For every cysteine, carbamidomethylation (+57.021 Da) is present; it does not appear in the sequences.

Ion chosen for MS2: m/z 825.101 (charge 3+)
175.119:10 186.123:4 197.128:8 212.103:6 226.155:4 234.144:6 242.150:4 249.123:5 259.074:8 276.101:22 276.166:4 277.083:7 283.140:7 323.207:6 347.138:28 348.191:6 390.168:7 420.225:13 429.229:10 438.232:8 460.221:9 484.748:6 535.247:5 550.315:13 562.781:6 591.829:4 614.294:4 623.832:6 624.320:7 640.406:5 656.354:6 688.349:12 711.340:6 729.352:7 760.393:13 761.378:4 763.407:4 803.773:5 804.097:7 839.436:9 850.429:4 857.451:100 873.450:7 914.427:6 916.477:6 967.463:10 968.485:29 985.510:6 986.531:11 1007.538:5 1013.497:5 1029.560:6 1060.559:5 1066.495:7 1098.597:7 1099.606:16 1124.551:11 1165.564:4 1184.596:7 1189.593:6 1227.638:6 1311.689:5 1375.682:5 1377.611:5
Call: M(+15.99)QALGKLDLLM(+15.99)EIQPPKDWSK
Reliability: confident, 99%
Theoretical neutral mass: 2472.2757 Da
Intensity explained: 71%
Bonds covered: 14 of 20
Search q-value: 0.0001
Protein match: Zinc-finger protein (Moth_1192, Q2RJ83)
Measured neutral mass: 2472.281 Da
What each peak is: 186.12 [GK internal], 212.10 [b2-CH4SO], 226.16 [PK internal], 234.14 [y2], 242.15 [IQ internal], 259.07 [b2-NH3], 276.10 [b2], 277.08 [M(+15.99)E internal], 283.14 [b3-CH4SO], 323.21 [PPK internal], 347.14 [b3], 390.17 [LM(+15.99)E internal], 420.23 [y3], 429.23 [y7(2+)], 438.23 [PPKD internal], 460.22 [b4], 484.75 [y8-NH3(2+)], 535.25 [y4], 550.32 [b10(2+)], 614.29 [PKDWS internal], 623.83 [b11(2+)], 688.35 [b12(2+)], 711.34 [PPKDWS internal], 760.39 [y6], 839.44 [y7-H2O], 857.45 [y7], 873.45 [b8], 968.49 [y8-NH3], 985.51 [y8], 986.53 [b9], 1007.54 [y17(2+)], 1098.60 [y9], 1099.61 [b10], 1227.64 [y10], 1311.69 [b12-CH4SO], 1375.68 [b12]

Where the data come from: The biological material was derived from Moorella thermoacetica ATCC 39073. Experimental condition: strain: ATCC 39073; material: spores; treatment: sporulation at 55 °C; medium: meat liver agar; extract: total spore protein extract. The digestion used trypsin. The spectra come from Exactive Plus, and fragmentation was by HCD.